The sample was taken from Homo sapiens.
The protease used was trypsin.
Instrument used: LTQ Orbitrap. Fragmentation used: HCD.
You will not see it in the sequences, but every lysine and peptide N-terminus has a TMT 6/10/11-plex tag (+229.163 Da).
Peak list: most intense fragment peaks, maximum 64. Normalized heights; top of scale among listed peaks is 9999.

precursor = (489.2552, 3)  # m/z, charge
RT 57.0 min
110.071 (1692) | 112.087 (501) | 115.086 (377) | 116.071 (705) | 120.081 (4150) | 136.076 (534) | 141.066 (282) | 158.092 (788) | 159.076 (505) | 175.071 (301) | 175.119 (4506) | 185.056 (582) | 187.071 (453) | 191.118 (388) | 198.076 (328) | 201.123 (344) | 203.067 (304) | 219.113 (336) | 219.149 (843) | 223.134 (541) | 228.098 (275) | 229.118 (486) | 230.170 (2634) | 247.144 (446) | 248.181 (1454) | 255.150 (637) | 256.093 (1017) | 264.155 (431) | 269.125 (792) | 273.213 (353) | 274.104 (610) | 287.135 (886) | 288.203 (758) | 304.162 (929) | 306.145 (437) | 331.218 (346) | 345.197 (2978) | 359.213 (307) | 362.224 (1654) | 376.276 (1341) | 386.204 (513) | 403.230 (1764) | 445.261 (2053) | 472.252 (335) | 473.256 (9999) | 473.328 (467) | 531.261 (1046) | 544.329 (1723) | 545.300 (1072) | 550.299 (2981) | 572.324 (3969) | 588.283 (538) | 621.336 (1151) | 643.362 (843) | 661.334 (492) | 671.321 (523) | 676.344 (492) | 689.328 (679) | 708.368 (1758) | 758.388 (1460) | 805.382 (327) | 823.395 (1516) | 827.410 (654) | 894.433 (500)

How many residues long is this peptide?
Residue count: 11.

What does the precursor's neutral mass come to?
M = (m/z − 1.00728) × 3 = 1464.744 Da.

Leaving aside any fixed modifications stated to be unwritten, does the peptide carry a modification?
Yes. Modification(s): deamidation on N5.

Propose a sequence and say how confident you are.
DQVAN(deam)SAFVER
Estimated probability: 99%

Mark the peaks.
112.087 [imm(R-NH3)], 120.081 [imm(F)], 141.066 [int(SA-H2O)], 158.092 [y1-NH3], 159.076 [int(SA)], 175.071 [int(N(deam)S-CO)], 175.119 [y1], 185.056 [int(N(deam)S-H2O)], 187.071 [int(AN(deam))], 191.118 [int(AF-CO)], 201.123 [int(VE-CO)], 203.067 [int(N(deam)S)], 219.113 [int(AF)], 219.149 [int(FV-CO)], 229.118 [int(VE)], 230.170 [tag ion], 247.144 [int(FV)], 256.093 [int(AN(deam)S-H2O)], 274.104 [int(AN(deam)S)], 287.135 [y2-NH3], 304.162 [y2], 306.145 [int(SAF)], 345.197 [b1], 386.204 [y3-NH3], 403.230 [y3], 445.261 [a2], 473.256 [b2], 544.329 [a3], 550.299 [y4], 572.324 [b3], 621.336 [y5], 643.362 [b4], 708.368 [y6], 758.388 [b5], 805.382 [y7-H2O], 823.395 [y7], 827.410 [b6-H2O], 894.433 [y8]

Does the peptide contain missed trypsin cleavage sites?
Missed sites: 0.